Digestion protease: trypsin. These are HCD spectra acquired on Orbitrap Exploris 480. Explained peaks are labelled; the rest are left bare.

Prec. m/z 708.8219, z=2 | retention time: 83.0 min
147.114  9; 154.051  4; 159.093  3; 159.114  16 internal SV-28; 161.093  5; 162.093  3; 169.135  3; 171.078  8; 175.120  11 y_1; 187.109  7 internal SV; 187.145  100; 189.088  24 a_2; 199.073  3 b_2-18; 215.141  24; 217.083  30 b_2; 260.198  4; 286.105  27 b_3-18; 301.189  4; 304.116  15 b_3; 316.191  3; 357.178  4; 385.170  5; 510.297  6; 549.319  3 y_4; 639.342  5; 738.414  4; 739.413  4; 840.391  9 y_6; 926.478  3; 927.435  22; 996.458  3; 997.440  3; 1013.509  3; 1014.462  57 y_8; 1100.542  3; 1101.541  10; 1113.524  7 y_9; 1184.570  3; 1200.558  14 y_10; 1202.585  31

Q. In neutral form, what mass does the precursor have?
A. 1415.629 Da, where the mass equals 2 times (m/z − 1.00728).

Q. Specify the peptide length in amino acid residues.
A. The peptide has 12 residues.

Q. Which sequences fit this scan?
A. SESVSSMC(cam)NFLR [99%]

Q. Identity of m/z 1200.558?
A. At m/z 1200.558: y_10, corresponding to the last 10 residues (SVSSMCNFLR), charge 1+.

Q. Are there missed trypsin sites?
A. No site was missed.